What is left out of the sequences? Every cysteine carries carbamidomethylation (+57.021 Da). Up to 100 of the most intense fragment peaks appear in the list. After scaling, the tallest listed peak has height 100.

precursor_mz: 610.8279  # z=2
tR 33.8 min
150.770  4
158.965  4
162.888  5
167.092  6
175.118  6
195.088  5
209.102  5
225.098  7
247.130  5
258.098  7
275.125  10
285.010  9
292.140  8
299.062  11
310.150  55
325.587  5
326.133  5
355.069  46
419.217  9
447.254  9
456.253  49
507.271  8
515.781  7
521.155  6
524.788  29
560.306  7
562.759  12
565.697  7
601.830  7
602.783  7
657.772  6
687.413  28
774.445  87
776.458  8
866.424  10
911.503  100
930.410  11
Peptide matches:
1. TAHHSATLQVR (99%)
Mass error: -0.8 ppm
Share of listed intensity explained: 67%
Bonds covered: 6 of 10
From protein: Uncharacterized protein (Bd2852, Q6MJC8)
Location: 4-14
Protein's organism: Bdellovibrio bacteriovorus
Observed mass: 1219.641 Da
Explained peaks: y8 = 911.503 | y7 = 774.445 | b3 = 310.150 | y8²⁺ = 456.253 | y9²⁺ = 524.788 | y6 = 687.413 | int. HH = 275.125 | y8-H2O²⁺ = 447.254 | b3-H2O = 292.140 | y10²⁺ = 560.306 | y9-H2O²⁺ = 515.781 | int. HS = 225.098 | y1 = 175.118 | int. HH-CO = 247.130 | int. AH = 209.102

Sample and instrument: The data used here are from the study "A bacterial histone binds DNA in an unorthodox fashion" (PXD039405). Sample conditions: organism: Bdellovibrio bacteriovorus; material: cells; extract: whole cell extract; method: Q Exactive, HCD, 120 min gradient. Protease used: trypsin. Fragment ions were generated by HCD.